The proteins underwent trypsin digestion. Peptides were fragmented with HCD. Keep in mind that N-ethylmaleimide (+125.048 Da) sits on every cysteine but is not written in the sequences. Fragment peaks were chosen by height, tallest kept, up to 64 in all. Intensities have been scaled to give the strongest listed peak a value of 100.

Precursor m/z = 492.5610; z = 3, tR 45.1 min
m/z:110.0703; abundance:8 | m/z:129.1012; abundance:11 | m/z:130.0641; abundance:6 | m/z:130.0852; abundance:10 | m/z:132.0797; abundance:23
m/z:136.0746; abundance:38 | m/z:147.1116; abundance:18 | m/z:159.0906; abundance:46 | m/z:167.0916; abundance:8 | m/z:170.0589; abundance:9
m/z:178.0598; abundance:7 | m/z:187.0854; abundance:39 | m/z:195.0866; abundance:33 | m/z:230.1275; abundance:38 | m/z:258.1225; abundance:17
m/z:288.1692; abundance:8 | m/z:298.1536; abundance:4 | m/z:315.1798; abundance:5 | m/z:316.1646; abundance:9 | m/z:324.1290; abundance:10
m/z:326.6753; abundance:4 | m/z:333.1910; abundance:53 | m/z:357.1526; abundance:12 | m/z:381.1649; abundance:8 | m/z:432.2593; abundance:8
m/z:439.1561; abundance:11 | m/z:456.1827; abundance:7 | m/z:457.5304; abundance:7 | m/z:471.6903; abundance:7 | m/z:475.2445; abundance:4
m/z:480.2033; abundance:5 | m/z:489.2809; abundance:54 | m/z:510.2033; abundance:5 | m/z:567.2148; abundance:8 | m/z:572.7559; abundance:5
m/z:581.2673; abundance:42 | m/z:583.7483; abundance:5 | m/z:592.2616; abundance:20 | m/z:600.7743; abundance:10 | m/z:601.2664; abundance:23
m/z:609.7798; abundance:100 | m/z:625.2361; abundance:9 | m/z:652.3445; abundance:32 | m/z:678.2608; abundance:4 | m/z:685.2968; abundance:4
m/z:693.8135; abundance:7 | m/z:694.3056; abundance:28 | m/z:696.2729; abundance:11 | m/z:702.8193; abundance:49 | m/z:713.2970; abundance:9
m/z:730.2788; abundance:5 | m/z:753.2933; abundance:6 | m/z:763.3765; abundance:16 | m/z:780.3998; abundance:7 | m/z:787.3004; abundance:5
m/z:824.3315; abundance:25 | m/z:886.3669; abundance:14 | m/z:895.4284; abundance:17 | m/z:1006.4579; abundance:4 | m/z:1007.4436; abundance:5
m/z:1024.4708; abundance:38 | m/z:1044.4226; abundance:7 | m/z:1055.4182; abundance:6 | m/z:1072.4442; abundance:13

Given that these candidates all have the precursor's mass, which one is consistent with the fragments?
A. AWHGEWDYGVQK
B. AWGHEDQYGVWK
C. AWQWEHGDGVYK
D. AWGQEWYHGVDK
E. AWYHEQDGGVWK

Select B (AWGHEDQYGVWK).

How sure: very strong
Annotation: imm H at 110.0703; y1-H2O at 129.1012; y1-NH3 at 130.0852; imm Y at 136.0746; y1 at 147.1116; imm W at 159.0906; int(GH-CO) at 167.0916; int(GH) at 195.0866; a2 at 230.1275; b2 at 258.1225; y2-H2O at 315.1798; y2-NH3 at 316.1646; int(GHE) at 324.1290; y5 2+ at 326.6753; y2 at 333.1910; int(WGH) at 381.1649; y3 at 432.2593; int(GHED) at 439.1561; y4 at 489.2809; y9-NH3 2+ at 572.7559; y9 2+ at 581.2673; y10-H2O 2+ at 600.7743; y10-NH3 2+ at 601.2664; y10 2+ at 609.7798; y5 at 652.3445; b6-H2O at 678.2608; y11-H2O 2+ at 693.8135; y11-NH3 2+ at 694.3056; b6 at 696.2729; y11 2+ at 702.8193; y6-NH3 at 763.3765; y6 at 780.3998; b7 at 824.3315; y7 at 895.4284; y8-H2O at 1006.4579; y8-NH3 at 1007.4436; y8 at 1024.4708; b9 at 1044.4226